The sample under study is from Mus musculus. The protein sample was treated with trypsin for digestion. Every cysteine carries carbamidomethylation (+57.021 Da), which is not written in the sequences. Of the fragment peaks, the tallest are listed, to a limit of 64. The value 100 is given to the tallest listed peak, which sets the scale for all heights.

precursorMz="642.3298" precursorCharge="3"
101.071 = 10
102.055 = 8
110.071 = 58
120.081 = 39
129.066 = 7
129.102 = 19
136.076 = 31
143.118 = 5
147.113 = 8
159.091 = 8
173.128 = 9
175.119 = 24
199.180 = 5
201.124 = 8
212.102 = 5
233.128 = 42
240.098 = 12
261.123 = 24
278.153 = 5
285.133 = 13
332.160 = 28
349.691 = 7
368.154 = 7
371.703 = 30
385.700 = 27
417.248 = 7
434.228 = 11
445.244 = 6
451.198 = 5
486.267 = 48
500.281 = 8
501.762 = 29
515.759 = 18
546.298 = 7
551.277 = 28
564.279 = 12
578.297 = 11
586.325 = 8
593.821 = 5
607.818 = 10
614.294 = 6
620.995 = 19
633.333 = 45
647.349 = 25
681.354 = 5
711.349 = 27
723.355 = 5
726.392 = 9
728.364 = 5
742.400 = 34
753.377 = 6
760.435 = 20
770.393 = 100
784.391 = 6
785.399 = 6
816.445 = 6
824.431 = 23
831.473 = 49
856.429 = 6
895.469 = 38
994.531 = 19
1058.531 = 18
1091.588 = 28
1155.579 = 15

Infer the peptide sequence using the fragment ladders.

Precursor m/z = 642.3298, charge = 3+, neutral mass = 1923.968 Da.

y series read C-terminus first; origin at water plus a proton (19.018):
y1 175.119: +156.101 = R
y3 451.198: +276.079 = a gap that could be E + M(+15.99)
y4 564.279: +113.081 = L/I
y5 711.349: +147.070 = F
y6 824.431: +113.082 = L/I
y7 895.469: +71.038 = A
y8 1058.531: +163.062 = Y
y9 1155.579: +97.048 = P
From the end of the y ladder to the whole peptide (MH+): 769.40 = a gap, not read here

b ladder, read from the N-terminal end, beginning with a proton (1.007):
b(n) 486.267: +485.260 = a gap, not read here
b(n) 633.333: +147.066 = F
b(n) 770.393: +137.060 = H

From these steps alone: [485.260 Da]FHPYALFL[276.079 Da]R. I and L are not distinguished.

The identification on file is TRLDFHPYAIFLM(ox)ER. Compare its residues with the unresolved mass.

TRLD accounts for the 485.260 gap (calc. 485.260).
M(ox)E accounts for the 276.079 gap (calc. 276.078).
Its calculated mass is 1923.967 Da, and the precursor gives 1923.968.

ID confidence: 99%
Fragment ions:
  175.12 y1
  451.20 y3
  564.28 y4
  711.35 y5
  824.43 y6
  895.47 y7
  1058.53 y8
  1155.58 y9
  578.30 y9^2+
  486.27 b4
  633.33 b5
  770.39 b6
  385.70 b6^2+
  434.23 b7^2+
  515.76 b8^2+
  551.28 b9^2+
  607.82 b10^2+
  681.35 b11^2+
  500.28 y4-CH4SO
  647.35 y5-CH4SO
  760.44 y6-CH4SO
  831.47 y7-CH4SO
  994.53 y8-CH4SO
  1091.59 y9-CH4SO
  546.30 y9-CH4SO^2+
  742.40 a6
  621.00 precursor-CH4SO^3+
  233.13 internal PY-CO
  261.12 internal PY
  285.13 internal FH
  332.16 internal PYA
  445.24 internal PYAI
  102.06 E immonium
  110.07 H immonium
  120.08 F immonium
  136.08 Y immonium